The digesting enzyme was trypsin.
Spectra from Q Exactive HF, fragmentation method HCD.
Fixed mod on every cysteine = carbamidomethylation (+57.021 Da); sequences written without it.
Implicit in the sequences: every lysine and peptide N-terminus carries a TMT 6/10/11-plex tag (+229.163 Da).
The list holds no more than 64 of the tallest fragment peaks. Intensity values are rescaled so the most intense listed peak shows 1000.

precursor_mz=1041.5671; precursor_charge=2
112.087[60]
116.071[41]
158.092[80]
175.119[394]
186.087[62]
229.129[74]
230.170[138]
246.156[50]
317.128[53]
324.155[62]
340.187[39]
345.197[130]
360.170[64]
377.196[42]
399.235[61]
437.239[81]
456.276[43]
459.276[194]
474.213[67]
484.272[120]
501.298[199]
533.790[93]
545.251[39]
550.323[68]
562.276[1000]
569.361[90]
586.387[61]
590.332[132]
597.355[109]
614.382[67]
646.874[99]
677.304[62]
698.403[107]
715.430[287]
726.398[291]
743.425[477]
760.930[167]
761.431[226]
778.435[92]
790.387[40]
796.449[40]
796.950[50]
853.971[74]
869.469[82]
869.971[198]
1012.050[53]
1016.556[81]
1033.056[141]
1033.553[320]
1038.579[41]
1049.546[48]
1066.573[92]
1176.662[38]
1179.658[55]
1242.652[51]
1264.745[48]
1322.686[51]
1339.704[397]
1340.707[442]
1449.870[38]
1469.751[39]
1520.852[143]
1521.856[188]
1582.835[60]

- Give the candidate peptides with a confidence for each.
  1) DRLEPPELILDANMAR [secure]

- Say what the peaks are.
  R-NH3 immonium (112.087), y1-NH3 (158.092), y1 (175.119), int. AN (186.087), y2-NH3 (229.129), cleaved tag (230.170), y2 (246.156), int. ANM (317.128), int. EPP (324.155), int. LEP (340.187), b1 (345.197), y3-NH3 (360.170), y3 (377.196), int. RLE (399.235), int. LEPP (437.239), y4-NH3 (474.213), b2-NH3 (484.272), b2 (501.298), y5-NH3 (545.251), int. PPELI (550.323), y5 (562.276), a3 (586.387), b8++ (590.332), b3-NH3 (597.355), b3 (614.382), b9++ (646.874), y6 (677.304), a4 (715.430), b4-NH3 (726.398), b4 (743.425), b11++ (760.930), b11++ M+1 (761.431), y7 (790.387), b12++ (796.449), b12++ M+1 (796.950), y15++ (869.469), y9 (1016.556), parent-NH3++ (1033.056), parent-NH3++ M+1 (1033.553), a7 (1038.579), b7-NH3 (1049.546), b7 (1066.573), b8 (1179.658), y11 (1242.652), y12-NH3 (1322.686), y12 (1339.704), y12 M+1 (1340.707), b11 (1520.852), b11 M+1 (1521.856)

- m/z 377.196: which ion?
  The ion y3 accounts for m/z 377.196: the last 3 residues (MAR), charge 1+.

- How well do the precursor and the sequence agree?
  Error in ppm: +2.6 (calculated m/z 1041.5644).